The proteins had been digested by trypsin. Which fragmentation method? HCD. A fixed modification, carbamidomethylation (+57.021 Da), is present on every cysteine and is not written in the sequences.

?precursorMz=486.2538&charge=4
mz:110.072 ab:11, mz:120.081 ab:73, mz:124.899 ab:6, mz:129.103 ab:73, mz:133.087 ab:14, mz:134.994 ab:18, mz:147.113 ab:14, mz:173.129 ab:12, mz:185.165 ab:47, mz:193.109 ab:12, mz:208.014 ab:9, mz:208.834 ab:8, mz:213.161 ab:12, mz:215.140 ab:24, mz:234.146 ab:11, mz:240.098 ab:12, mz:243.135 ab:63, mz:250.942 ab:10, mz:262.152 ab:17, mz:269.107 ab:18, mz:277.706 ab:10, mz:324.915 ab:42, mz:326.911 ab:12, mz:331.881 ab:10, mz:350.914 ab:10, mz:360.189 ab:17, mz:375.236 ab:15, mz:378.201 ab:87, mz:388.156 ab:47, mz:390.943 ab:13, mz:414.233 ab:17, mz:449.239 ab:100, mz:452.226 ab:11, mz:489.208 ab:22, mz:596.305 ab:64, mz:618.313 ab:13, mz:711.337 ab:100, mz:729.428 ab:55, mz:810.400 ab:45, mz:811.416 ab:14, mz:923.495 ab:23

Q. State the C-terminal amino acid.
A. That is lysine (K).

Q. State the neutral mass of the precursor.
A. The expression (m/z − 1.00728) × 4 evaluates to 1940.986 Da.

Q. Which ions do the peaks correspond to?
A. 711.337 y7, 449.239 y5, 378.201 y4, 129.103 y1-H2O, 120.081 immonium F, 596.305 y6, 185.165 internal VI-CO, 388.156 b3-H2O, 810.400 y8, 923.495 y9, 489.208 b4-H2O, 269.107 b2, 360.189 y4-H2O, 811.416 b15 2+, 147.113 y1, 213.161 internal VI, 110.072 immonium H, 234.146 y2

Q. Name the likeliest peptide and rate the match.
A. HMHTVGEKVIVDFAGSSK
Reliability: very strong
Other contenders: -